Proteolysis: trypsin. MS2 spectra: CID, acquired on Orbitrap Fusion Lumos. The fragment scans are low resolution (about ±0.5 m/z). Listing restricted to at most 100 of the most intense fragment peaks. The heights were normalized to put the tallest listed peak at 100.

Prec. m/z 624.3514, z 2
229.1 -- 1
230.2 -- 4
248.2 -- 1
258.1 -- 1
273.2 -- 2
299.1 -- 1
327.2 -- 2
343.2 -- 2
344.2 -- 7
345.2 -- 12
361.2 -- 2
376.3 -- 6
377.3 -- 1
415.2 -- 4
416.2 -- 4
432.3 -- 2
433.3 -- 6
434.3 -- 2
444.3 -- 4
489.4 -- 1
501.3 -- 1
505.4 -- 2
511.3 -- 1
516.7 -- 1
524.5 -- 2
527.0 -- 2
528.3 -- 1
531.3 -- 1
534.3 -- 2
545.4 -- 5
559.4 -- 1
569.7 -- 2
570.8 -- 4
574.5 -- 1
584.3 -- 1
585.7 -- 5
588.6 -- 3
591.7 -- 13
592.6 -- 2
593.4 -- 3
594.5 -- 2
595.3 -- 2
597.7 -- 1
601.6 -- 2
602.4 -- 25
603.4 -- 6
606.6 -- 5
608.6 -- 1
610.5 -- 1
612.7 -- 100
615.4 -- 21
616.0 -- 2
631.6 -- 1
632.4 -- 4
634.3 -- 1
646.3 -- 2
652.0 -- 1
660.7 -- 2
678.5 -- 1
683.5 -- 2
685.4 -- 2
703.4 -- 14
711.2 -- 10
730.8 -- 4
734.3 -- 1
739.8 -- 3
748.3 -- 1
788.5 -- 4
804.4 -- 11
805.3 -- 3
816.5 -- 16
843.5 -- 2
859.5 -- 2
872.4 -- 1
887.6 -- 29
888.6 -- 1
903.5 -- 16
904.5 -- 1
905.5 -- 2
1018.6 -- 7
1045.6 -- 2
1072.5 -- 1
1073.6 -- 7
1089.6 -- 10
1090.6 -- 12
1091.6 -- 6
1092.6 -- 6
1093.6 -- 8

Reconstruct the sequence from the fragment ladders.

Given a precursor m/z of 624.3514 and a charge of 2+, the neutral mass equals 1246.688 Da.

y ladder, read from the C-terminal end, beginning with water plus a proton (19.018):
y2 361.2: +342.2 = a mass that would fit R + W
y3 432.3: +71.1 = A
y5 602.4: +170.1 = a mass that would fit A + V, or G + L/I
y7 804.4: +202.0 = a mass that would fit A + M, or D + S, or T + T
y8 903.5: +99.1 = V
Difference between MH+ and the last y ion: 344.2 = D with the terminal +229.16

b series, read from the N-terminus, beginning at a proton (1.007):
b1 345.2: +344.2 = D with the terminal +229.16
b2 444.3: +99.1 = V
b4 646.3: +202.0 = a mass that would fit A + M, or D + S, or T + T
b6 816.5: +170.2 = a mass that would fit A + V, or G + L/I
b7 887.6: +71.1 = A
b8 1073.6: +186.0 = W
End of the b ladder to MH+ - H2O: 156.1 = R

Partial sequence: (+229.16)-DV[gap 202.0][gap 170.2]AWR.

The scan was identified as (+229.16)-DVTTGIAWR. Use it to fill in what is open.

202.0: TT, 202.095 by calculation
170.2: GI, 170.106 by calculation
The whole peptide comes to 1246.687 Da, against 1246.688 measured.

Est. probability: 0.99
Marked peaks: [(361.2, "y2"), (432.3, "y3"), (602.4, "y5"), (804.4, "y7"), (903.5, "y8"), (345.2, "b1"), (444.3, "b2"), (646.3, "b4"), (816.5, "b6"), (887.6, "b7"), (1073.6, "b8"), (344.2, "y2-NH3"), (415.2, "y3-NH3"), (788.5, "a6"), (1045.6, "a8"), (703.4, "y6 or b5"), (615.4, "p-H2O(2+)"), (603.4, "y5 iso1"), (805.3, "y7 iso1"), (888.6, "b7 iso1"), (904.5, "y8 iso1")]